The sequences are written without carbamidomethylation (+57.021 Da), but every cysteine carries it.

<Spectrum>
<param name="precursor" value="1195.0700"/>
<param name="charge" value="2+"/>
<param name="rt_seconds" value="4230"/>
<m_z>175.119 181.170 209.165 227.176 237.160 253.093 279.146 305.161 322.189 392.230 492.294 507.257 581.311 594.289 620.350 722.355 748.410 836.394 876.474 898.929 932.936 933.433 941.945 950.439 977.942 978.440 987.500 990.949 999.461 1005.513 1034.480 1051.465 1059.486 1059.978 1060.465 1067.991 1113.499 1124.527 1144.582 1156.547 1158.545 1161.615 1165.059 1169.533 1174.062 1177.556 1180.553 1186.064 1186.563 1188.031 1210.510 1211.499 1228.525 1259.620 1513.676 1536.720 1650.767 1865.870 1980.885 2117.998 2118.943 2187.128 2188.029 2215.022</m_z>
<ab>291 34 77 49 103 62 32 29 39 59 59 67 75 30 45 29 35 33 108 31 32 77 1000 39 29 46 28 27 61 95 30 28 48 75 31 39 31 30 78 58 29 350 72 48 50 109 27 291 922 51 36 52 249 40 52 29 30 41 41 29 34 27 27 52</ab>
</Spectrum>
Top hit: [Formyl]-IIHDSQNNYDREQQQGLFR
Reliability: 0.55
Not ruled out: none found
Ions assigned: 175.119 [y1]; 227.176 [a2]; 237.160 [b2-H2O]; 253.093 [internal-HD]; 305.161 [y2-NH3]; 322.189 [y2]; 392.230 [b3]; 492.294 [y4]; 507.257 [b4]; 581.311 [y9 2+]; 594.289 [b5]; 620.350 [y5]; 722.355 [b6]; 748.410 [y6]; 836.394 [b7]; 876.474 [y7]; 932.936 [y15-H2O 2+]; 933.433 [y15-NH3 2+]; 941.945 [y15 2+]; 950.439 [b8]; 977.942 [b16 2+]; 978.440 [b16 2+ iso1]; 987.500 [y8-H2O]; 990.949 [y16-NH3 2+]; 999.461 [y16 2+]; 1005.513 [y8]; 1034.480 [b17 2+]; 1067.991 [y17 2+]; 1113.499 [b9]; 1124.527 [y18 2+]; 1144.582 [y9-NH3]; 1161.615 [y9]; 1186.064 [p-H2O 2+]; 1186.563 [p-NH3 2+]; 1210.510 [b10-H2O]; 1211.499 [b10-NH3]; 1228.525 [b10]; 1259.620 [y10-NH3]; 1513.676 [b12]; 1536.720 [y12-NH3]; 1650.767 [y13-NH3]; 1865.870 [y15-NH3]; 1980.885 [y16-NH3]; 2215.022 [b18]

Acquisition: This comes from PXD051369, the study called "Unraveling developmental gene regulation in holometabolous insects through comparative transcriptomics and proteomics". The biological source of the sample is Bombyx mori. The sample: material: whole animal; time: egg, freshly laid (white); stage: egg. Enzymatic digestion was performed using trypsin. Note that the data were acquired on Orbitrap Exploris 480 with HCD fragmentation.